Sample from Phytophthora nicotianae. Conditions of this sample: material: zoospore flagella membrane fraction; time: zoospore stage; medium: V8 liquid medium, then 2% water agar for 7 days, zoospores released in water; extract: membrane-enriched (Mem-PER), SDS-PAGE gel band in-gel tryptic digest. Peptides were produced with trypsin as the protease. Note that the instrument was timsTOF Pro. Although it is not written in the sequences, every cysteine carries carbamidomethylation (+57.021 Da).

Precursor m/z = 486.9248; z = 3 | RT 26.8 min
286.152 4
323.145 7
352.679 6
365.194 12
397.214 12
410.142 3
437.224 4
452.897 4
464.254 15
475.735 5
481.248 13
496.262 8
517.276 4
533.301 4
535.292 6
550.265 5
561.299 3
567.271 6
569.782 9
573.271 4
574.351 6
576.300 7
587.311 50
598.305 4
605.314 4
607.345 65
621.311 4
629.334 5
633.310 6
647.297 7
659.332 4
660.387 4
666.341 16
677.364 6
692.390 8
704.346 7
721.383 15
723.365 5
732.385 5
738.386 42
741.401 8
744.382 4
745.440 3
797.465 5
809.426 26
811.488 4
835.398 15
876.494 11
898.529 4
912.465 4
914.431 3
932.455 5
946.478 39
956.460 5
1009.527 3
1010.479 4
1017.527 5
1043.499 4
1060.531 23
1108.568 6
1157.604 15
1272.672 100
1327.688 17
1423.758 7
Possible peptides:
1. WVLNHAMPIYSK, probability 99%
Chemical formula: C69H103N17O16S
Calculated monoisotopic mass: 1457.7489 Da
Error: +2.5 ppm
Share of listed intensity explained: 63%
Bonds covered: 8 of 11
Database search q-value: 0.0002
Precursor neutral mass: 1457.753 Da
Order not fixed by the main ion series: P8-I9, Y10-K12
Fragment ions:
286.152 → b(2)
323.145 → NHA internal
352.679 → b(6)-NH3++
365.194 → LNH internal
397.214 → y(3)
481.248 → prec-NH3+++
496.262 → b(4)-NH3
587.311 → y(10)++
607.345 → y(5)
633.310 → b(5)-NH3
704.346 → b(6)-NH3
721.383 → b(6)
738.386 → y(6)
809.426 → y(7)
835.398 → b(7)-NH3
932.455 → b(8)-NH3
946.478 → y(8)
1043.499 → y(9)-NH3
1060.531 → y(9)
1272.672 → y(11)